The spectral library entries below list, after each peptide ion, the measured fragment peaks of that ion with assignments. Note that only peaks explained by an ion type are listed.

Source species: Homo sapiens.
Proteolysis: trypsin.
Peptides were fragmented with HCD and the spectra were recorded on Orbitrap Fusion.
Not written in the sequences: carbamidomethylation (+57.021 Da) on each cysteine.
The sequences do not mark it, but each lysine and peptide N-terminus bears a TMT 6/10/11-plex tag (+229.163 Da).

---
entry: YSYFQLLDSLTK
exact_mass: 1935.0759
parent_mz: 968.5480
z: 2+
ms2:
  120.081: 15  # immonium F
  230.170: 100  # cleaved tag
  365.239: 17  # a1
  376.275: 56  # y1
  393.233: 34  # b1
  477.323: 29  # y2
  480.265: 35  # b2
  615.332: 13  # a3
  643.328: 36  # b3
  677.440: 86  # y4
  790.398: 38  # b4
  792.468: 41  # y5
  890.461: 13  # a5
  905.551: 38  # y6
  918.456: 56  # b5
  959.539: 17  # parent-H2O²⁺
  960.038: 23  # parent-NH3²⁺
  960.537: 30  # parent-NH3²⁺ iso1
  1018.634: 36  # y7
  1031.539: 49  # b6
  1144.622: 19  # b7
  1146.698: 18  # y8
  1259.651: 51  # b8
  1293.764: 22  # y9
  1346.679: 16  # b9
  1456.821: 12  # y10
  1543.858: 22  # y11
P(correct): 99%

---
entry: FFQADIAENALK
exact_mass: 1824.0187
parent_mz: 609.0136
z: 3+
ms2:
  120.081: 54  # immonium F
  230.170: 42  # cleaved tag
  376.275: 100  # y1
  489.360: 45  # y2
  560.398: 20  # y3
  674.437: 19  # y4
  838.431: 81  # b5
  874.519: 15  # y6
  951.514: 22  # b6
  1022.554: 11  # b7
P(correct): 99%

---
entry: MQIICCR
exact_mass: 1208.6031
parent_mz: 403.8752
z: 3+
ms2:
  101.071: 3  # immonium Q
  133.043: 6  # immonium C(cam)
  158.092: 4  # y1-NH3
  175.119: 13  # y1
  230.170: 12  # cleaved tag
  318.123: 9  # y2-NH3
  321.068: 5  # int CC
  333.215: 9  # a1
  335.149: 9  # y2
  361.210: 41  # b1
  461.274: 15  # a2
  478.153: 10  # y3-NH3
  489.269: 100  # b2
  495.180: 77  # y3
  574.359: 13  # a3
  585.327: 5  # b3-NH3
  602.354: 26  # b3
  608.264: 35  # y4
  721.350: 3  # y5
P(correct): 99%

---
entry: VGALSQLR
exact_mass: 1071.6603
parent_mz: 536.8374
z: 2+
ms2:
  158.092: 17  # y1-NH3
  175.119: 68  # y1
  216.098: 5  # int SQ
  230.170: 64  # cleaved tag
  271.176: 21  # y2-NH3
  288.203: 7  # y2
  301.244: 31  # a1
  329.239: 38  # b1
  386.260: 9  # b2
  429.301: 5  # a3
  457.297: 36  # b3
  486.267: 6  # y4-NH3
  503.294: 8  # y4
  527.833: 24  # parent-H2O²⁺
  542.386: 6  # a4
  570.381: 54  # b4
  616.378: 9  # y5
  639.404: 13  # b5-H2O
  657.414: 34  # b5
  687.414: 10  # y6
  744.437: 100  # y7
  757.478: 13  # a6
  767.463: 17  # b6-H2O
  785.472: 83  # b6
  870.562: 6  # a7
  898.559: 29  # b7
P(correct): 99%

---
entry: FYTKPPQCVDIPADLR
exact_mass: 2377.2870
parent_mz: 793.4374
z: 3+
ms2:
  175.119: 12  # y1
  230.170: 25  # cleaved tag
  284.124: 7  # int PAD
  288.203: 100  # y2
  377.238: 9  # b1
  499.807: 20  # b4²⁺
  540.303: 5  # b2
  571.321: 9  # y5
  641.352: 5  # b3
  660.891: 9  # b7²⁺
  684.404: 25  # y6
  690.851: 5  # y12²⁺
  691.350: 5  # y12²⁺ iso1
  697.297: 7  # int PPQCVD
  740.906: 8  # b8²⁺
  799.433: 5  # y7
  847.953: 61  # b10²⁺
  904.495: 18  # b11²⁺
  904.997: 22  # b11²⁺ iso1
  998.608: 14  # b4
  1046.052: 30  # b14²⁺
  1058.527: 5  # y9
  1283.644: 6  # y11
  1380.694: 19  # y12
P(correct): 99%